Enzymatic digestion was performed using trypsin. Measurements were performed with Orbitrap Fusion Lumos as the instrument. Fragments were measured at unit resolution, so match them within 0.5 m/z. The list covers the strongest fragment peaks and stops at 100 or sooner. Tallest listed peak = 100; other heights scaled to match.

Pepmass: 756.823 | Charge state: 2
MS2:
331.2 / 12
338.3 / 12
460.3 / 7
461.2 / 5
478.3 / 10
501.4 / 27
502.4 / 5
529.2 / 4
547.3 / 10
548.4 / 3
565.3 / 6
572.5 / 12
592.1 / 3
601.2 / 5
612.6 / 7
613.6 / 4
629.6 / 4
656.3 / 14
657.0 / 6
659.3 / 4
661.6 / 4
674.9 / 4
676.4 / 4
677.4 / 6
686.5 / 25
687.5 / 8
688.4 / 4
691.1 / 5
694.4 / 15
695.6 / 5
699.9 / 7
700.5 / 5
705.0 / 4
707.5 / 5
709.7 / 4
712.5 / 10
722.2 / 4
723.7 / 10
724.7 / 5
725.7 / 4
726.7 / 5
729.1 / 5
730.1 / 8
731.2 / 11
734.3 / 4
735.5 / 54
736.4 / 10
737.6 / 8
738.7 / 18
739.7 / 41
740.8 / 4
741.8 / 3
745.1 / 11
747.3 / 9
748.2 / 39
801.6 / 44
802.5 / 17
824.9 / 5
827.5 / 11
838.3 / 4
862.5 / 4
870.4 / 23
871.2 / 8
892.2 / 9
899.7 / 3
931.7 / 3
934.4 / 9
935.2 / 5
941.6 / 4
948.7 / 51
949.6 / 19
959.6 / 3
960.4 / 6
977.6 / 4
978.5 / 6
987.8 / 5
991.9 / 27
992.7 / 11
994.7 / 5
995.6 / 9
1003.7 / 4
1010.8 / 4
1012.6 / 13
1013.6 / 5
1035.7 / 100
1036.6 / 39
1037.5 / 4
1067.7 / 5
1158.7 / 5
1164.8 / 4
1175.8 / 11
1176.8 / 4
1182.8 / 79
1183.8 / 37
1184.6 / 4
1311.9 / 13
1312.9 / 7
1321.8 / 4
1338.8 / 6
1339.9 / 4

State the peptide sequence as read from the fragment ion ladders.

For precursor m/z 756.823 and charge 2+: neutral mass 1511.631 Da.

The y ions, taken from the C-terminus, build up from water plus a proton (19.018):
y2 338.3: +319.3 = possibly R + Y
y3 501.4: +163.1 = Y
y4 572.5: +71.1 = A
y5 686.5: +114.0 = N
y6 801.6: +115.1 = D
y7 948.7: +147.1 = F
y8 1035.7: +87.0 = S
y9 1182.8: +147.1 = F
y10 1311.9: +129.1 = E
Interval from the last y ion to the full peptide (MH+): 200.7 = possibly N + S

The b ladder begins at 1.007 (a proton) and is read from the N-terminus:
b(n) 331.2: +330.2 = a gap, not read here
b(n) 478.3: +147.1 = F
b(n) 565.3: +87.0 = S
b(n) 712.5: +147.2 = F
b(n) 827.5: +115.0 = D
b(n) 941.6: +114.1 = N
b(n) 1012.6: +71.0 = A
b(n) 1175.8: +163.2 = Y
b(n) 1338.8: +163.0 = Y
Between the last b ion and the whole peptide (MH+ - H2O): 155.8 = R

These steps get as far as <200.7>EFSFDNAYYR, leaving the gaps open.

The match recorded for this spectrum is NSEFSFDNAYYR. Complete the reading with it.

NS accounts for the 200.7 gap (calc. 201.075).
Calculated mass 1511.632 Da; observed 1511.631 Da.

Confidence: almost certain
Fragment assignments: 338.3 y2 | 501.4 y3 | 572.5 y4 | 686.5 y5 | 801.6 y6 | 948.7 y7 | 1035.7 y8 | 1182.8 y9 | 1311.9 y10 | 331.2 b3 | 478.3 b4 | 565.3 b5 | 712.5 b6 | 827.5 b7 | 941.6 b8 | 1012.6 b9 | 1175.8 b10 | 1338.8 b11 | 1164.8 y9-H2O | 547.3 b5-H2O | 694.4 b6-H2O | 994.7 b9-H2O | 995.6 b9-NH3 | 1158.7 b10-NH3 | 748.2 p-H2O++ | 502.4 y3 iso1 | 687.5 y5 iso1 | 802.5 y6 iso1 | 949.6 y7 iso1 | 1013.6 b9 iso1 | 1036.6 y8 iso1 | 1176.8 b10 iso1 | 1183.8 y9 iso1 | 1312.9 y10 iso1 | 1339.9 b11 iso1